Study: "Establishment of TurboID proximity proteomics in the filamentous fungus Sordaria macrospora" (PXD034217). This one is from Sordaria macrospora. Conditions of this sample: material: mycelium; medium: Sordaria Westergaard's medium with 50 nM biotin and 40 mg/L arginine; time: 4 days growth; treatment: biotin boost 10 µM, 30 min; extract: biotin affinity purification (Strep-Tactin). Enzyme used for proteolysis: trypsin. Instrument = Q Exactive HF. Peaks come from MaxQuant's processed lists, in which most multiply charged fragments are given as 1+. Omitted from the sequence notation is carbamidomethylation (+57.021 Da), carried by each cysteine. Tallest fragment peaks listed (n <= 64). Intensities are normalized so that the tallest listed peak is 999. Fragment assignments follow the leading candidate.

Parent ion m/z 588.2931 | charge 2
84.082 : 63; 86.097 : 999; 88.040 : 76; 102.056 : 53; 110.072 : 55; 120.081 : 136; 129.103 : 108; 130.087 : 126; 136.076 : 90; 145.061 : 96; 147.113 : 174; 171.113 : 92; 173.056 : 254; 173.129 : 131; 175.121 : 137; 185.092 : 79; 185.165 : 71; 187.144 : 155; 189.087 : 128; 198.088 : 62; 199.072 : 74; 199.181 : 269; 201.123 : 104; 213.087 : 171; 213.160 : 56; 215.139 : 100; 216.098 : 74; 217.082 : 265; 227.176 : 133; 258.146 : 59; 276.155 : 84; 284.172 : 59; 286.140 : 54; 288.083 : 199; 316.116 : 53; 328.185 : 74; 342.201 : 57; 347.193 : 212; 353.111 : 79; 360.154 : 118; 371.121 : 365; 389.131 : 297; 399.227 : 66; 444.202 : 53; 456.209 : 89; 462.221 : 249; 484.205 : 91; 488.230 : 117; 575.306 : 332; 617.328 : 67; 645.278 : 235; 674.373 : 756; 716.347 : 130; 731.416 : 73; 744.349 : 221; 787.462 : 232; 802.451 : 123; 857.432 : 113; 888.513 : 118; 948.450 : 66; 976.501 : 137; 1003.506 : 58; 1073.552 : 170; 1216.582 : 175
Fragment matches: 147.113 -> y1, 276.155 -> y2, 347.193 -> y3, 462.221 -> y4, 575.306 -> y5, 674.373 -> y6, 787.462 -> y7, 888.513 -> y8, 173.056 -> b2, 288.083 -> b3, 389.131 -> b4, 129.103 -> y1-H2O, 130.087 -> y1-NH3, 258.146 -> y2-H2O, 371.121 -> b4-H2O, 484.205 -> b5-H2O, 88.040 -> a1, 145.061 -> a2, 185.165 -> int IV-CO, 187.144 -> int TI-CO, 189.087 -> int DT-CO, 199.072 -> int DT-H2O, 213.160 -> int IV, 215.139 -> int TI, 217.082 -> int DT, 316.116 -> int DAE, 328.185 -> int VID, 399.227 -> int VIDA, 84.082 -> immonium K-NH3, 86.097 -> immonium L/I, 102.056 -> immonium E
Candidate sequences:
  DGDTIVIDAEK (99%)
Mods: none; Molecular formula: C49H82N12O21; Calculated mass: 1174.5717 Da; Matched intensity: 62%; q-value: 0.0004; Precursor neutral mass: 1174.572 Da